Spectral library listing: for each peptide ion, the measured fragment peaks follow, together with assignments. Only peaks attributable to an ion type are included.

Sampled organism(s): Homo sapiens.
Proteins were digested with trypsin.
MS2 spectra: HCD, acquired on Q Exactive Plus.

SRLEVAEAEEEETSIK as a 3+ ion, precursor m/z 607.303
102.055; 71% = immonium E | 129.102; 40% = y1-H2O | 130.086; 23% = y1-NH3 | 147.113; 41% = y1 | 171.076; 10% = int TS-H2O | 173.092; 23% = int AE-CO | 173.128; 10% = int SI-CO | 189.087; 22% = int TS | 201.087; 36% = int AE | 201.123; 11% = int SI |
241.082; 25% = int EE-H2O | 259.093; 20% = int EE | 260.196; 13% = y2 | 347.228; 28% = y3 | 448.276; 29% = y4 | 486.267; 44% = b4 | 577.319; 27% = y5 | 585.336; 54% = b5 | 628.376; 19% = a6 | 656.373; 64% = b6 |
688.352; 11% = y6-H2O | 706.361; 39% = y6 | 757.417; 28% = a7 | 785.414; 100% = b7 | 817.395; 14% = y7-H2O | 828.454; 14% = a8 | 835.404; 45% = y7 | 856.452; 38% = b8 | 946.433; 12% = y8-H2O | 957.494; 9% = a9 |
964.449; 29% = y8 | 985.494; 21% = b9 | 1035.486; 15% = y9
Probability correct: 0.99

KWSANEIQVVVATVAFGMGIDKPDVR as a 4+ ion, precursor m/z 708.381
101.071; 18% = immonium Q | 120.081; 47% = immonium F | 143.118; 18% = int VA-CO | 159.092; 30% = immonium W | 171.112; 11% = int VA | 171.150; 10% = int VV-CO | 173.128; 16% = int TV-CO | 175.119; 20% = y1 | 199.144; 8% = int VV | 201.123; 16% = int TV |
228.133; 15% = int QV | 242.149; 8% = int IQ | 244.130; 8% = int DK | 254.149; 21% = int VAT-H2O | 270.180; 11% = int VVA | 272.161; 12% = int VAT | 274.187; 100% = y2 | 479.243; 9% = b8²⁺ | 486.268; 14% = y4 | 528.776; 11% = b9²⁺ |
587.288; 10% = b5 | 614.358; 17% = y5 | 617.819; 15% = y11²⁺ | 653.329; 12% = y12²⁺ | 716.336; 36% = b6 | 729.380; 19% = y6 | 753.394; 12% = y14²⁺ | 788.899; 9% = y15²⁺ | 829.414; 29% = b7 | 838.441; 18% = y16²⁺ |
899.498; 18% = y8 | 957.468; 31% = b8 | 1056.542; 17% = b9 | 1057.542; 18% = b9 13C | 1087.542; 22% = y10 | 1155.599; 14% = b10 | 1305.652; 28% = y12
Probability correct: 0.99